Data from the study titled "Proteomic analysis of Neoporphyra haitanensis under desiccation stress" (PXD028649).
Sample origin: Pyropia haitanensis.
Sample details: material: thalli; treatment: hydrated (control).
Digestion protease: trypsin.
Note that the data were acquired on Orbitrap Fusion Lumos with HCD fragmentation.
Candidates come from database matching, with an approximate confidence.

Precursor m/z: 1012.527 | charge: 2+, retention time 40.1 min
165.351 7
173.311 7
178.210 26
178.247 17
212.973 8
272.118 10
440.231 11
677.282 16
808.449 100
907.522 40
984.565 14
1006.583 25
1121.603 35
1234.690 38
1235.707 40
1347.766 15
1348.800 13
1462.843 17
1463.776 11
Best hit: STTGSQDILDVVPTGIHQR
Certainty: probable, 90%
Modifications: none
Formula: C85H142N26O31
Explained intensity: 62%
Backbone bonds with an ion: 7 of 18
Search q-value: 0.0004
Source protein: fructose-bisphosphatase (A0A0A1ED22)
Location: 323-341
Observed mass: 2023.039 Da
Identified fragments:
440.231	y3 +HQR
808.449	y7
907.522	y8 +V
1006.583	y9 +V
1121.603	y10 +D
1234.690	y11 +L
1347.766	y12 +I
677.282	b7